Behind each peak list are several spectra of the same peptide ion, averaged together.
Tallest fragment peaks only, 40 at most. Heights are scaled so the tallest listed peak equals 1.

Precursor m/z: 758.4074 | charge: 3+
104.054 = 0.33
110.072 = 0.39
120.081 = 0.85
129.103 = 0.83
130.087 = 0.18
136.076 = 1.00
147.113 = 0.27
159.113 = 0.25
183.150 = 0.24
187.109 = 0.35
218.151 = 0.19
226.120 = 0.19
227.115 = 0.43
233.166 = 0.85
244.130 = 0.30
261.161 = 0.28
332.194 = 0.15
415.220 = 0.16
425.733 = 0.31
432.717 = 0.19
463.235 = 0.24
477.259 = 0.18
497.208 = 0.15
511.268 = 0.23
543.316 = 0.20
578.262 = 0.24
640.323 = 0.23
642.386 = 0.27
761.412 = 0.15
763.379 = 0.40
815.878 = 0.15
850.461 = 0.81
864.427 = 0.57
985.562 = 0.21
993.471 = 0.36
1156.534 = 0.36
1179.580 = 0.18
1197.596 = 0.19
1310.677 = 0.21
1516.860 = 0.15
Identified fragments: {"227.115": "y2+ +HA", "477.259": "y4+ +HL", "640.323": "y5+ +Y", "850.461": "y7+ +PL", "425.733": "y7++", "1516.860": "y13+", "261.161": "b2+ +LF", "1197.596": "b11+", "1310.677": "b12+ +L", "1179.580": "b11-H2O+", "233.166": "a2+", "511.268": "internal PLYH", "761.412": "internal PLYHLH", "110.072": "Imm-H", "120.081": "Imm-F", "136.076": "Imm-Y"}
Peptide call: LFSTGNHPIETLLPLYHLHA
Confidence: 0.90
Mods: none
Elemental formula: C107H161N27O28
Matched intensity: 49%
Cleavages seen: 8 of 19
Source protein: Protein/nucleic acid deglycase 1 (hchA, P31658)
Location: 68-87
Organism: Escherichia coli

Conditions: Derived from Escherichia coli. Spectra were acquired by HCD fragmentation.